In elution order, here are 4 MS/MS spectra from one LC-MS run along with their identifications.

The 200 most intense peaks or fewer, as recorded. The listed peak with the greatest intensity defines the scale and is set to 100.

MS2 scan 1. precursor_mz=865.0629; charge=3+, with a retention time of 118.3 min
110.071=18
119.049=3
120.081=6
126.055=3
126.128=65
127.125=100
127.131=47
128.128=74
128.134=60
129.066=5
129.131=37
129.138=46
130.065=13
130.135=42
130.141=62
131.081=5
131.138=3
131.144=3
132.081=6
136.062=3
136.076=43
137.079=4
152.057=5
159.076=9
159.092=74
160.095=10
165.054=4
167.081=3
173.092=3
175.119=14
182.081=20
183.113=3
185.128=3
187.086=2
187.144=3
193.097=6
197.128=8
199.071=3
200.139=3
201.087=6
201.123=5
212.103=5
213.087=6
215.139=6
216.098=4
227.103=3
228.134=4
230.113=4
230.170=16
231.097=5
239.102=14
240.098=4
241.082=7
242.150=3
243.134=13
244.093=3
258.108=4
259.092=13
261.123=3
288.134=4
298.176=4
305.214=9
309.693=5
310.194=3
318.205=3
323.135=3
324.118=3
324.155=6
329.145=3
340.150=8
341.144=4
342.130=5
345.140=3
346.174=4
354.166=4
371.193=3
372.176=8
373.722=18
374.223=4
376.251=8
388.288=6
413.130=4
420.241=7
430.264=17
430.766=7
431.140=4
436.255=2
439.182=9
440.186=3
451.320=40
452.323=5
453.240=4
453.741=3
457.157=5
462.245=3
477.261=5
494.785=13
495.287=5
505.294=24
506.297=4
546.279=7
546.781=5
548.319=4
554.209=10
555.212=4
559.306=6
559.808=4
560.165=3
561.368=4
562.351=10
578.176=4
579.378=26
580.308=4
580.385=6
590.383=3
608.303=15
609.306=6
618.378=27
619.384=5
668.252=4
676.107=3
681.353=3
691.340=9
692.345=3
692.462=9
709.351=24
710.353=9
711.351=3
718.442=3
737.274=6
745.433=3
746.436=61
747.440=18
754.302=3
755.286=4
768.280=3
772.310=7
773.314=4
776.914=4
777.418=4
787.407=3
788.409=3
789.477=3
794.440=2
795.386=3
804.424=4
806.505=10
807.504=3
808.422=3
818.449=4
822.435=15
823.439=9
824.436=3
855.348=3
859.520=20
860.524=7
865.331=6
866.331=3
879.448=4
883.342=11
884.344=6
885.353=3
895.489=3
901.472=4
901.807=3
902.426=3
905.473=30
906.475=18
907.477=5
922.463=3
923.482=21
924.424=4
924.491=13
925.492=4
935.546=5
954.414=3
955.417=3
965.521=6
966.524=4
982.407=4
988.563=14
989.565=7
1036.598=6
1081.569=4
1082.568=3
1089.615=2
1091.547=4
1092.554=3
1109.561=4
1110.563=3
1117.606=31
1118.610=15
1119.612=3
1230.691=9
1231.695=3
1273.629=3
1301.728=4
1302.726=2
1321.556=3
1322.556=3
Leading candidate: [TMTpro]-DGMTLTWYPPEDDGGSQVTGY, very high
PTMs: a TMTpro tag on the N-terminus | Calculated mass: 2592.1651 Da | Intensity explained: 51% | Bond coverage: 11 of 20 | Taxon: Homo sapiens | Measured neutral mass: 2592.167 Da
Fragment assignments: 127.125 -> reporter ion, 159.092 -> imm W, 128.128 -> reporter ion, 126.128 -> reporter ion, 130.141 -> reporter ion, 128.134 -> reporter ion, 127.131 -> reporter ion, 129.138 -> reporter ion, 136.076 -> imm Y, 130.135 -> reporter ion, 129.131 -> reporter ion, 905.473 -> b6-H2O+, 709.351 -> b4+, 923.482 -> b6+, 182.081 -> y1+, 906.475 -> b6-H2O+ M+1, 608.303 -> b3+, 822.435 -> b5+, 239.102 -> y2+, 924.491 -> b6+ M+1, 554.209 -> internal-PPEDD, 160.095 -> imm W M+1, 691.340 -> b4-H2O+, 439.182 -> internal-PPED, 710.353 -> b4+ M+1, 305.214 -> cleaved tag, 823.439 -> b5+ M+1, 340.150 -> y3+, 420.241 -> b1+, 324.155 -> internal-PPE, 609.306 -> b3+ M+1, 907.477 -> b6-H2O+ M+2, 342.130 -> internal-PED, 477.261 -> b2+, 457.157 -> internal-PEDD, 1109.561 -> b7+, 137.079 -> imm Y M+1, 555.212 -> internal-PPEDD M+1, 804.424 -> b5-H2O+, 925.492 -> b6+ M+2, 1091.547 -> b7-H2O+, 580.308 -> a3+, 1081.569 -> a7+, 440.186 -> internal-PPED M+1, 711.351 -> b4+ M+2, 692.345 -> b4-H2O+ M+1, 824.436 -> b5+ M+2, 1110.563 -> b7+ M+1, 324.118 -> internal-PED-H2O, 681.353 -> a4+, 1322.556 -> y13+ M+1, 131.138 -> reporter ion, 131.144 -> reporter ion, 1092.554 -> b7-H2O+ M+1, 1082.568 -> a7+ M+1, 1321.556 -> y13+, 895.489 -> a6+, 794.440 -> a5+

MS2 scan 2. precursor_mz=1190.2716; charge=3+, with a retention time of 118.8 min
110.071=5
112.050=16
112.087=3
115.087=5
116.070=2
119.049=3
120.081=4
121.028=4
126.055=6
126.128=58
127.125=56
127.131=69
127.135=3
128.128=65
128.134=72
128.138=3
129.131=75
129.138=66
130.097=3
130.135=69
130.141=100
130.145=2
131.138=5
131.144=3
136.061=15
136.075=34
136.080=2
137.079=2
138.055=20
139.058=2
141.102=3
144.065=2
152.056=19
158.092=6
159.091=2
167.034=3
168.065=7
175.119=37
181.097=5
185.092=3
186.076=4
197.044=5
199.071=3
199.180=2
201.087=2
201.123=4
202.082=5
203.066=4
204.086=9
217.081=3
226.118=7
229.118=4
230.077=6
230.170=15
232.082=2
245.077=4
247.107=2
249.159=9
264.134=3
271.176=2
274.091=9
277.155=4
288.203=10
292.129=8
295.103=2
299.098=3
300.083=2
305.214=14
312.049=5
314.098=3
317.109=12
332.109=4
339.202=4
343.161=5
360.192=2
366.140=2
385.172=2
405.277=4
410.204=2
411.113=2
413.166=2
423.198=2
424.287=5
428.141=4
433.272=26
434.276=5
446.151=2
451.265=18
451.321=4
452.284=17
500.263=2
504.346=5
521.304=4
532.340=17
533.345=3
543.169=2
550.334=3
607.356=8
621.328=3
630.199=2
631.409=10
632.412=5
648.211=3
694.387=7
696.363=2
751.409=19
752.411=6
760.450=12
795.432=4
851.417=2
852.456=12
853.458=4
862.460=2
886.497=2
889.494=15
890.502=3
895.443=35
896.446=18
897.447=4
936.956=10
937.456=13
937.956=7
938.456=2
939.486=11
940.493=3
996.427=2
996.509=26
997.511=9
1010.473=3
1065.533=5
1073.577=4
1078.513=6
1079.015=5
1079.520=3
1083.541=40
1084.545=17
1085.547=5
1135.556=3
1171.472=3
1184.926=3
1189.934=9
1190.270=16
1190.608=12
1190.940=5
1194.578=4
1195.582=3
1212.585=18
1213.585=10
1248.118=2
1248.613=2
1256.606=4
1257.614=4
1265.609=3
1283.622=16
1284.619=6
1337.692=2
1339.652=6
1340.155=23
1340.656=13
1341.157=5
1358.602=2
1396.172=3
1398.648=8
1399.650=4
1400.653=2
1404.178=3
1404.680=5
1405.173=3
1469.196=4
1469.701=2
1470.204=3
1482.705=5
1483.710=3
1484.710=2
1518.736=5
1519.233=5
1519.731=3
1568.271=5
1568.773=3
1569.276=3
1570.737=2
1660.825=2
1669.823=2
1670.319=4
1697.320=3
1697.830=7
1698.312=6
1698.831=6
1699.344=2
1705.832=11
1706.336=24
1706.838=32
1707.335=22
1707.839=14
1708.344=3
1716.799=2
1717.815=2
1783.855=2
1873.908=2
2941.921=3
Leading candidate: [TMTpro]-QVVEEPSPQLPADRFSPEFVDFTAQC[Carbamidomethyl]LR with an M+2 precursor, very high
PTMs: a TMTpro tag on the N-terminus and carbamidomethylation on C26 | Calculated mass: 3565.7836 Da | Intensity explained: 53% | Bond coverage: 15 of 27 | Taxon: Homo sapiens | Measured neutral mass: 3567.793 Da (M+2 peak)
Fragment assignments: 130.141 -> reporter ion, 129.131 -> reporter ion, 128.134 -> reporter ion, 130.135 -> reporter ion, 127.131 -> reporter ion, 129.138 -> reporter ion, 128.128 -> reporter ion, 126.128 -> reporter ion, 127.125 -> reporter ion, 175.119 -> y1+, 895.443 -> y7+, 433.272 -> b1+, 1340.155 -> y23++ M+1, 896.446 -> y7+ M+1, 532.340 -> b2+, 889.494 -> b5+, 305.214 -> cleaved tag, 937.456 -> y15++ M+1, 1340.656 -> y23++ M+2, 760.450 -> b4+, 631.409 -> b3+, 936.956 -> y15++, 288.203 -> y2+, 937.956 -> y15++ M+2, 158.092 -> y1-NH3+, 1339.652 -> y23++, 1078.513 -> y18++, 131.138 -> reporter ion, 1482.705 -> y12+, 1341.157 -> y23++ M+3, 434.276 -> b1+ M+1, 1079.015 -> y18++ M+1, 1404.680 -> y24++ M+1, 632.412 -> b3+ M+1, 504.346 -> a2+, 339.202 -> internal-PQL, 1256.606 -> y10+, 120.081 -> imm F, 1073.577 -> b7+, 897.447 -> y7+ M+2, 1257.614 -> y10+ M+1, 405.277 -> a1+, 890.502 -> b5+ M+1, 1079.520 -> y18++ M+2, 131.144 -> reporter ion, 533.345 -> b2+ M+1, 1405.173 -> y24++ M+2, 1483.710 -> y12+ M+1, 127.135 -> reporter ion, 128.138 -> reporter ion, 112.087 -> imm R-NH3, 1010.473 -> y8+, 1404.178 -> y24++, 410.204 -> internal-PSPQ, 271.176 -> y2-NH3+, 938.456 -> y15++ M+3, 130.145 -> reporter ion, 1484.710 -> y12+ M+2, 1717.815 -> y14+ M+1, 1716.799 -> y14+

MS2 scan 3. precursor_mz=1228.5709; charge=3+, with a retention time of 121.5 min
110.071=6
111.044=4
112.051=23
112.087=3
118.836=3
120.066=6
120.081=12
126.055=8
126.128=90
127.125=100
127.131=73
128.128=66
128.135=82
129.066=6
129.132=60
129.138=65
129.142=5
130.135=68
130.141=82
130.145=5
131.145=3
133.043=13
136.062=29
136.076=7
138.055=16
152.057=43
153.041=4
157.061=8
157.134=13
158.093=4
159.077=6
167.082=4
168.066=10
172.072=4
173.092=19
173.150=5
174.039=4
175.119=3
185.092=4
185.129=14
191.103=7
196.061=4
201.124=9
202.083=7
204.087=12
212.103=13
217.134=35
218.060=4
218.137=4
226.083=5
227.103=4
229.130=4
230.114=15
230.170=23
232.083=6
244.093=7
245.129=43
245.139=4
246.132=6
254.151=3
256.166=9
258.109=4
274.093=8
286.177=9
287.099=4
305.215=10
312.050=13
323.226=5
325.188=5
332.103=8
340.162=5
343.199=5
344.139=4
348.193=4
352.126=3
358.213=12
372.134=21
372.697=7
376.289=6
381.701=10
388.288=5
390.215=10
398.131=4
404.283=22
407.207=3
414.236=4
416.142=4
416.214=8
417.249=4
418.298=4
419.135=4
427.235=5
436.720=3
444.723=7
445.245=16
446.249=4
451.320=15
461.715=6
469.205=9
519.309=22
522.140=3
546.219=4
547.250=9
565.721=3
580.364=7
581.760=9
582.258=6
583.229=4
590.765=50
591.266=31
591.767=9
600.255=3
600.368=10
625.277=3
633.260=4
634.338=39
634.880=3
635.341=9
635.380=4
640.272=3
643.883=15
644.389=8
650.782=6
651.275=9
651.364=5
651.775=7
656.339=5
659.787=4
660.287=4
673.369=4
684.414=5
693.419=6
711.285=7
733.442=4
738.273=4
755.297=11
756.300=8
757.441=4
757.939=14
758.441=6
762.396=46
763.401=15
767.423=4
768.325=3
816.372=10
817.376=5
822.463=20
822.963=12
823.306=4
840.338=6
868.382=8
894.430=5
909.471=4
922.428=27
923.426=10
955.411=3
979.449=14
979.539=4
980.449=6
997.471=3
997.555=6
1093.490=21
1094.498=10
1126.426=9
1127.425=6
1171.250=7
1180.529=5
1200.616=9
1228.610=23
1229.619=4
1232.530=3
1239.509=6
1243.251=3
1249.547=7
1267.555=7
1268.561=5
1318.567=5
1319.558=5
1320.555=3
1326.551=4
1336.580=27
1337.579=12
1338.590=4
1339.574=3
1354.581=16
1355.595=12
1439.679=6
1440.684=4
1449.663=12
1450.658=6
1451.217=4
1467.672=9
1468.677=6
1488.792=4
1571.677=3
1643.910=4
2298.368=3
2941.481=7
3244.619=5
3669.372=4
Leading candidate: [TMTpro]-VDDQC[Carbamidomethyl]GNSSSIPFLSPNC[Carbamidomethyl]PNQEGNDISAALAT with an M+1 precursor, high
PTMs: a TMTpro tag on the N-terminus, carbamidomethylation on C5 and carbamidomethylation on C18 | Calculated mass: 3681.6848 Da | Intensity explained: 56% | Bond coverage: 13 of 31 | Taxon: Homo sapiens | Measured neutral mass: 3682.691 Da (M+1 peak)
Fragment assignments: 127.125 -> reporter ion, 126.128 -> reporter ion, 130.141 -> reporter ion, 128.135 -> reporter ion, 127.131 -> reporter ion, 130.135 -> reporter ion, 128.128 -> reporter ion, 129.138 -> reporter ion, 129.132 -> reporter ion, 762.396 -> b4+, 634.338 -> b3+, 1336.580 -> b10-H2O+, 922.428 -> b5+, 404.283 -> b1+, 519.309 -> b2+, 372.134 -> internal-PNC[Carbamidomethyl], 1093.490 -> b7+, 173.092 -> y2-H2O+, 1354.581 -> b10+, 445.245 -> internal-SIPF, 763.401 -> b4+ M+1, 230.114 -> internal-SAA, 979.449 -> b6+, 133.043 -> imm C(cam), 212.103 -> internal-SAA-H2O, 120.081 -> imm F, 1337.579 -> b10-H2O+ M+1, 1355.595 -> b10+ M+1, 1449.663 -> b11-H2O+, 358.213 -> internal-IPF, 305.215 -> cleaved tag, 1094.498 -> b7+ M+1, 923.426 -> b5+ M+1, 469.205 -> internal-PNQE, 256.166 -> internal-AAL, 635.341 -> b3+ M+1, 1467.672 -> b11+, 286.177 -> y3-H2O+, 332.103 -> internal-C[Carbamidomethyl]GN, 1249.547 -> b9-H2O+, 191.103 -> y2+, 711.285 -> internal-PNC[Carbamidomethyl]PNQ, 1267.555 -> b9+, 376.289 -> a1+, 1450.658 -> b11-H2O+ M+1, 1439.679 -> a11+, 1468.677 -> b11+ M+1, 120.066 -> y1+, 980.449 -> b6+ M+1, 343.199 -> internal-ISAA, 894.430 -> a5+, 129.142 -> reporter ion, 1268.561 -> b9+ M+1, 130.145 -> reporter ion, 340.162 -> internal-PNQ, 1180.529 -> b8+, 656.339 -> internal-PFLSPN, 446.249 -> internal-SIPF M+1, 419.135 -> internal-C[Carbamidomethyl]GNS, 348.193 -> internal-FLS, 287.099 -> internal-GND, 1338.590 -> b10-H2O+ M+2, 416.142 -> internal-EGND, 583.229 -> internal-PNC[Carbamidomethyl]PN, 1440.684 -> a11+ M+1, 640.272 -> internal-PNQEGN, 131.145 -> reporter ion

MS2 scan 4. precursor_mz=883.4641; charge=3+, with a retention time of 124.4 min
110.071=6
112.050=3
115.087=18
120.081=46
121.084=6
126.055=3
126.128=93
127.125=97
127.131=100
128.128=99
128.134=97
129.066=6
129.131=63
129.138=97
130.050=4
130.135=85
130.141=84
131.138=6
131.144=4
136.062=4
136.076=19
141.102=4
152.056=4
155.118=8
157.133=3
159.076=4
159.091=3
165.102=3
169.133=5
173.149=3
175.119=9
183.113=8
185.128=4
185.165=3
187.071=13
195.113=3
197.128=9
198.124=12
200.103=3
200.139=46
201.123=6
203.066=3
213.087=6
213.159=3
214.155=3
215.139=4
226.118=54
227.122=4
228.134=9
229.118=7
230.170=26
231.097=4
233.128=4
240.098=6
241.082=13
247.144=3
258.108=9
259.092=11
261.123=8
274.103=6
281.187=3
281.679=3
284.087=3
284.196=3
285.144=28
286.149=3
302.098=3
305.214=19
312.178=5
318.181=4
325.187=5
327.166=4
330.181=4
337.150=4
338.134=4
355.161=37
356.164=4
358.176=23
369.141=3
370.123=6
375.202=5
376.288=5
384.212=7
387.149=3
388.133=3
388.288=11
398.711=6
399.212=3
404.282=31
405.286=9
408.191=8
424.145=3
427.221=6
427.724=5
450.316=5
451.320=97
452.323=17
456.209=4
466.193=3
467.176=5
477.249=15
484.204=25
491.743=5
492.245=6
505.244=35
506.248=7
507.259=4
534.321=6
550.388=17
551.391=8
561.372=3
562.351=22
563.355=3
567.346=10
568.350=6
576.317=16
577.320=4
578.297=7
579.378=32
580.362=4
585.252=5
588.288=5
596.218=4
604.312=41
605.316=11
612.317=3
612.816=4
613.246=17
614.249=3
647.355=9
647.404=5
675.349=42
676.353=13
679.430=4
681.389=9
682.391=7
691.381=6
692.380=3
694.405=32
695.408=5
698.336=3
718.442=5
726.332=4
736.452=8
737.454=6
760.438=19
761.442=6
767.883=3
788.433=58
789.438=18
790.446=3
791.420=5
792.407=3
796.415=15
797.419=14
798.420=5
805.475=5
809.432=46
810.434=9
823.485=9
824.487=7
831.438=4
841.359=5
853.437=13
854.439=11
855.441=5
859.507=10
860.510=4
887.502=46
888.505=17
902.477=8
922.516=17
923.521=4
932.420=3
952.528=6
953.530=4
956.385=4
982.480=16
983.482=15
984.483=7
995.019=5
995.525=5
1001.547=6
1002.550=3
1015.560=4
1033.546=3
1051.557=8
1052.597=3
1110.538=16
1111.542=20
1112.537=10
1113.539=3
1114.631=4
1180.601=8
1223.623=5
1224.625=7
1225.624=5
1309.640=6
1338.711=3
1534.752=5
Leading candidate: NIPPYFVALVPQEEELDDQK[TMTpro], very high
PTMs: a TMTpro tag on K20 | Calculated mass: 2647.3706 Da | Intensity explained: 60% | Bond coverage: 14 of 19 | Taxon: Homo sapiens | Measured neutral mass: 2647.370 Da
Fragment assignments: 127.131 -> reporter ion, 128.128 -> reporter ion, 129.138 -> reporter ion, 451.320 -> y1+, 128.134 -> reporter ion, 127.125 -> reporter ion, 126.128 -> reporter ion, 130.135 -> reporter ion, 130.141 -> reporter ion, 129.131 -> reporter ion, 200.139 -> a2+, 809.432 -> y4+, 120.081 -> imm F, 675.349 -> internal-PPYFVA, 604.312 -> internal-PPYFV, 355.161 -> internal-PQE, 505.244 -> internal-PPYF, 579.378 -> y2+, 694.405 -> y3+, 484.204 -> internal-PQEE, 358.176 -> internal-PPY, 562.351 -> y2-NH3+, 136.076 -> imm Y, 305.214 -> cleaved tag, 922.516 -> y5+, 613.246 -> internal-PQEEE, 452.323 -> y1+ M+1, 676.353 -> internal-PPYFVA M+1, 605.316 -> internal-PPYFV M+1, 228.134 -> b2+, 810.434 -> y4+ M+1, 1051.557 -> y6+, 408.191 -> internal-PYF, 902.477 -> b8+, 1180.601 -> y7+, 578.297 -> internal-PYFVA, 506.248 -> internal-PPYF M+1, 370.123 -> internal-EEE-H2O, 131.138 -> reporter ion, 121.084 -> imm F M+1, 691.381 -> internal-PYFVAL, 1309.640 -> y8+, 325.187 -> b3+, 791.420 -> y4-H2O+, 695.408 -> y3+ M+1, 1534.752 -> y10+, 1114.631 -> b10+, 923.521 -> y5+ M+1, 356.164 -> internal-PQE M+1, 507.259 -> internal-PYFV, 131.144 -> reporter ion, 1015.560 -> b9+, 726.332 -> internal-PQEEEL, 831.438 -> b7+, 337.150 -> internal-PQE-H2O, 318.181 -> internal-FVA, 614.249 -> internal-PQEEE M+1, 387.149 -> internal-QEE, 369.141 -> internal-QEE-H2O, 792.407 -> y4-NH3+, 1033.546 -> y6-H2O+, 284.196 -> internal-VAL, 388.133 -> internal-EEE, 692.380 -> internal-PYFVAL M+1, 767.883 -> y10++, 563.355 -> y2-NH3+ M+1, 281.679 -> y2-NH3++

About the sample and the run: This one is from Homo sapiens. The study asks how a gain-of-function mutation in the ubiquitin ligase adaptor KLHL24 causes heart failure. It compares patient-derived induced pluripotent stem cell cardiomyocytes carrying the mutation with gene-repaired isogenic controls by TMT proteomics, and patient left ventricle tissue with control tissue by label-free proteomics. Digestion protease: trypsin. The peptide ions were fragmented by HCD; the mass spectrometer was Orbitrap Exploris 480.